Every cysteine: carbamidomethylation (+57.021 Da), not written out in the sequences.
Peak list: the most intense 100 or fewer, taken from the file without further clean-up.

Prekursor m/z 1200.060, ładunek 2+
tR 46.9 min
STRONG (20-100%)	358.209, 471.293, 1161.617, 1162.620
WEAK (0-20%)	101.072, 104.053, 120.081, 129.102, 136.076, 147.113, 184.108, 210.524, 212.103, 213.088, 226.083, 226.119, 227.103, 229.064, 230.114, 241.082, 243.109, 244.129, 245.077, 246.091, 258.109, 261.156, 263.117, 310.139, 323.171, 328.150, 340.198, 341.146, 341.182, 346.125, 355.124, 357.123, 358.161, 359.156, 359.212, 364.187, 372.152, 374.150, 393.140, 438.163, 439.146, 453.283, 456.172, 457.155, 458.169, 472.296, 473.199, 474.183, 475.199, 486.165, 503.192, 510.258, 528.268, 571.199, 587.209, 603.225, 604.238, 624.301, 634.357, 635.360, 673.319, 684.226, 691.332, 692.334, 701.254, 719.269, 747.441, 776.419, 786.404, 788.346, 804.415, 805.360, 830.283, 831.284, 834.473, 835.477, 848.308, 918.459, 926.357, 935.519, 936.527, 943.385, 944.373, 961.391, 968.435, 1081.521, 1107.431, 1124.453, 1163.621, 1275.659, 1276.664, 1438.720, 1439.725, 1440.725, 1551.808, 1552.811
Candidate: MNQETDELYNPETSLYLPNK
Certainty: very strong
Formula: C104H159N25O38S; Theoretical neutral mass: 2398.0999 Da; Matched intensity: 85%; Cleavages seen: 17 of 19; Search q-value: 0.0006; Order taken from the database: M1-N2, P11-E12
Marked peaks: imm(Q) at 101.072; imm(M) at 104.053; y1-H2O at 129.102; imm(Y) at 136.076; y1 at 147.113; int NP-CO at 184.108; int NP at 212.103; int PE at 227.103; b2-NH3 at 229.064; int QE-CO at 230.114; int NQ at 243.109; y2-NH3 at 244.129; int DE at 245.077; b2 at 246.091; int QE at 258.109; y2 at 261.156; int PET-H2O at 310.139; int PET at 328.150; y3-H2O at 340.198; int NPE at 341.146; y3-NH3 at 341.182; int ETD at 346.125; b3-NH3 at 357.123; int DEL at 358.161; y3 at 358.209; int QET at 359.156; y3+i at 359.212; int SLY at 364.187; int NQE at 372.152; b3 at 374.150; y4-H2O at 453.283; y4 at 471.293; y4+i at 472.296; int NQET at 473.199; int QETD at 474.183; a4 at 475.199; b4-NH3 at 486.165; b4 at 503.192; int PETSL at 528.268; b5-NH3 at 587.209; b5 at 604.238; y5 at 634.357; y5+i at 635.360; int PETSLY at 691.332; int PETSLY+i at 692.334; b6-H2O at 701.254; b6 at 719.269; y6 at 747.441; b7-NH3 at 831.284; y7 at 834.473; y7+i at 835.477; b7 at 848.308; y8 at 935.519; y8+i at 936.527; b8-H2O at 943.385; b8-NH3 at 944.373; b8 at 961.391; b9-NH3 at 1107.431; b9 at 1124.453; y10 at 1161.617; y10+i at 1162.620; y10+2i at 1163.621; y11 at 1275.659; y11+i at 1276.664; y12 at 1438.720; y12+i at 1439.725; y12+2i at 1440.725; y13 at 1551.808; y13+i at 1552.811

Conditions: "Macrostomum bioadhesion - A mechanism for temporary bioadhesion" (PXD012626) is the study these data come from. organism=Macrostomum lignano. Conditions of this sample: strain: DV1. Proteolysis: trypsin. Which instrument and fragmentation? Q Exactive and HCD.